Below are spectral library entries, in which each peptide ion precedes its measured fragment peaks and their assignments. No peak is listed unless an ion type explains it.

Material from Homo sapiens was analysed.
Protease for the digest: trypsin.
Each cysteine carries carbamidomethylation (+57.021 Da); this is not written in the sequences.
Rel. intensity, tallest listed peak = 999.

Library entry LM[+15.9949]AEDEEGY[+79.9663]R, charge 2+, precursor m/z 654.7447
401.124 ... 163 "y2-NH3"; 445.154 ... 107 "internal-AEDE"; 475.168 ... 96 "y3"; 576.231 ... 142 "b5"; 598.200 ... 131 "y9^2+"; 604.213 ... 344 "y4"; 645.736 ... 63 "prec-H2O^2+"; 705.278 ... 72 "b6"; 733.252 ... 72 "y5"; 848.279 ... 176 "y6"
1048.362 ... 999 "y8"
Probability: 0.99

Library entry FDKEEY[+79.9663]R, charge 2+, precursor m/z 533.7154
391.202 ... 31 "b3"; 418.155 ... 81 "y2"; 460.181 ... 169 "y6^2+"; 484.730 ... 36 "prec-H3PO4^2+"; 524.713 ... 127 "prec-H2O^2+"; 547.192 ... 77 "y3"; 631.269 ... 37 "b5-H2O"; 658.224 ... 151 "y4-H2O"; 676.239 ... 242 "y4"; 804.333 ... 300 "y5"
919.358 ... 39 "y6"; 1066.428 ... 999 "prec"
Probability: 0.99